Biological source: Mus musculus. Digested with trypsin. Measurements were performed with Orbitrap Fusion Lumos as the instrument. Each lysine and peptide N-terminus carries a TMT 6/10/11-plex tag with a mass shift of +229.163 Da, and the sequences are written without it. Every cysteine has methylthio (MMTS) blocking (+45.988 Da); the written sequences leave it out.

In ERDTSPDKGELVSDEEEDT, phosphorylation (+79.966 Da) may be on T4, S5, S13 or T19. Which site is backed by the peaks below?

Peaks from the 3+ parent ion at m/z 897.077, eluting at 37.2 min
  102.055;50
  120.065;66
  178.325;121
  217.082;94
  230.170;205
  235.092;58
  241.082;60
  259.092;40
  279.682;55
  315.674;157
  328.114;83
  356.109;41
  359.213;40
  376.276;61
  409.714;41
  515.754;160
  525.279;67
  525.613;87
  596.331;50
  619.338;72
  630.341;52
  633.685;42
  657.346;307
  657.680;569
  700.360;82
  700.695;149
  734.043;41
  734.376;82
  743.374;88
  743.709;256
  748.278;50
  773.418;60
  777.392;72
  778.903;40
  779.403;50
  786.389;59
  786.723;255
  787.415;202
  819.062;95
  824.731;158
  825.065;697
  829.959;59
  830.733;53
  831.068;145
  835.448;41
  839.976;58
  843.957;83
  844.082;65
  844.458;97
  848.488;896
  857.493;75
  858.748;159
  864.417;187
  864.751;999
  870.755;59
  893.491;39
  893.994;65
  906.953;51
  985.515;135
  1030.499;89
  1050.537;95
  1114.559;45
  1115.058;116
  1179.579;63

S13 accounts for y(1) at 120.065 and y(2) at 235.092, which T19 cannot do. S13, not S5, is consistent with b(7)++ at 515.754, b(10)++ at 787.415 and b(7) at 1030.499. S13, not T4, is consistent with b(7)++ at 515.754, b(10)++ at 787.415 and b(7) at 1030.499. The location is S13: ERDTSPDKGELVS(+79.97)DEEEDT.

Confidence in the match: 99%
Peak labels: 102.055 y(1)-H2O, 120.065 y(1), 217.082 y(2)-H2O, 230.170 intact tag, 235.092 y(2), 315.674 b(3)++, 359.213 b(1), 409.714 b(5)++, 515.754 b(7)++, 630.341 b(3), 778.903 b(10)-NH3++, 779.403 b(10)-NH3++ isotope, 787.415 b(10)++, 835.448 b(11)-NH3++, 843.957 b(11)++, 844.458 b(11)++ isotope, 864.417 p-H3PO4+++, 893.491 b(12)++, 893.994 b(12)++ isotope, 985.515 b(14)-H3PO4++, 1030.499 b(7), 1114.559 b(16)-H3PO4++, 1115.058 b(16)-H3PO4++ isotope